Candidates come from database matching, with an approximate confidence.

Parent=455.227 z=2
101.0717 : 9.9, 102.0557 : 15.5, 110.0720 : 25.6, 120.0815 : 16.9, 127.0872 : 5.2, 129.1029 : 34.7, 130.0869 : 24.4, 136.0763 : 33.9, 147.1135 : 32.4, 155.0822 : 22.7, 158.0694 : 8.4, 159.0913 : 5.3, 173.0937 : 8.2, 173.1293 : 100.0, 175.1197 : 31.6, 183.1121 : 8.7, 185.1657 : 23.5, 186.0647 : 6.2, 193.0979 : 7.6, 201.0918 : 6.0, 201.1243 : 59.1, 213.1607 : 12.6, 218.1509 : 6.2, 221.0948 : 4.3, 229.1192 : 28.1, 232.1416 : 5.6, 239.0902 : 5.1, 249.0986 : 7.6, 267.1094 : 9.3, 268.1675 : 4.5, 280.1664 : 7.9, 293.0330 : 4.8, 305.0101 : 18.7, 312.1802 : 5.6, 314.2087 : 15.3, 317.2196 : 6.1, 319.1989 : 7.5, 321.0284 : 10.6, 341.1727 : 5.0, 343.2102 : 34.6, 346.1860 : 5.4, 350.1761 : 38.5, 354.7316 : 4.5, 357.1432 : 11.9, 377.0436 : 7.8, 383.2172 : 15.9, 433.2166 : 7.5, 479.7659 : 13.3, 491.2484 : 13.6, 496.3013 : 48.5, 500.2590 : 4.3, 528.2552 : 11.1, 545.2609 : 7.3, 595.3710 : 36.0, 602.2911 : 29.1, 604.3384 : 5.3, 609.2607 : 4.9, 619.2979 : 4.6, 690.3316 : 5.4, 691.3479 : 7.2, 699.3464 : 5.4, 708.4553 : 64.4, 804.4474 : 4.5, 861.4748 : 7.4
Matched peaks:
* 175.1197 = y1 +R
* 343.2102 = y3 +PA
* 602.2911 = y6 +GSD
* 699.3464 = y7 +P
* 350.1761 = y7^2
* 341.1727 = y7-18^2
* 193.0979 = b2-18
* 183.1121 = a2
* 280.1664 = a3
* 101.0717 = imm. Q
Candidates, best first:
1. [Gln->pyro-Glu]-QVPGSDPAR - 99%
Mods: cyclisation to pyroglutamate on the N-terminus | Elemental formula: C38H60N12O14 | Cleavages seen: 4 of 8 | Observed mass: 908.439 Da
Likely co-fragmented peptide: TVLVIAHR, 2+, precursor 454.79. Ions: b2 201.1243, y2 312.1802, b3 314.2087, y3 383.2172, y4 496.3013, y5 595.3710, y6 708.4553

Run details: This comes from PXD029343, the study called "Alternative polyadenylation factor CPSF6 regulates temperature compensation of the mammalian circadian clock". Sample organism: Homo sapiens. The sample: strain: U-2 OS; material: cells. Proteins were subjected to digestion with trypsin. Instrument: Q Exactive HF, HCD.